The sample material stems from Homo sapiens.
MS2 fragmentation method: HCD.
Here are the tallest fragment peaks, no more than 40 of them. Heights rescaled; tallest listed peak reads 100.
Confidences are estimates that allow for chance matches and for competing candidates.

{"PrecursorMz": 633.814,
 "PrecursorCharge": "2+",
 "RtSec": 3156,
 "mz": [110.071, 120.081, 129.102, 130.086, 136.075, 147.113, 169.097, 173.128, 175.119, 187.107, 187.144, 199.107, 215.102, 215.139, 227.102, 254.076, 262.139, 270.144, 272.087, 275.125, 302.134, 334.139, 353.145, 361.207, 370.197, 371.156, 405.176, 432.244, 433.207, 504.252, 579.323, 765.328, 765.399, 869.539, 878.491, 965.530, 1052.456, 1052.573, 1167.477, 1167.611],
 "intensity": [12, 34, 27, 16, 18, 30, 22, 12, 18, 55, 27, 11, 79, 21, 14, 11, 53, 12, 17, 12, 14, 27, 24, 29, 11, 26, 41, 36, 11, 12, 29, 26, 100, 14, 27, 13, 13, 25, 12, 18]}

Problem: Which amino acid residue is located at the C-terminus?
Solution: Lysine, K.

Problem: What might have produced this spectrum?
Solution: VDSSIGEFAVDK
Confidence: high, 99%

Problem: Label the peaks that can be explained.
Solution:
- b2, 215.102
- a2, 187.107
- y2, 262.139
- GEFA internal, 405.176
- y4, 432.244
- imm. F, 120.081
- y1, 147.113
- y3, 361.207
- GEF internal, 334.139
- y1-H2O, 129.102
- b4-H2O, 371.156
- y1-NH3, 130.086
- b3, 302.134
- FAVD internal, 433.207

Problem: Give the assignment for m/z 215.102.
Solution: Assignment for m/z 215.102: b2, i.e. the first 2 residues (VD), charge 1+.

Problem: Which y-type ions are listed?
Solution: y1, y2, y3 and y4.

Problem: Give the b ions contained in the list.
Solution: b2 and b3.

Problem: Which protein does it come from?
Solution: Steroid 17-alpha-hydroxylase/17,20 lyase (CYP17A1, P05093), residues 377 to 388.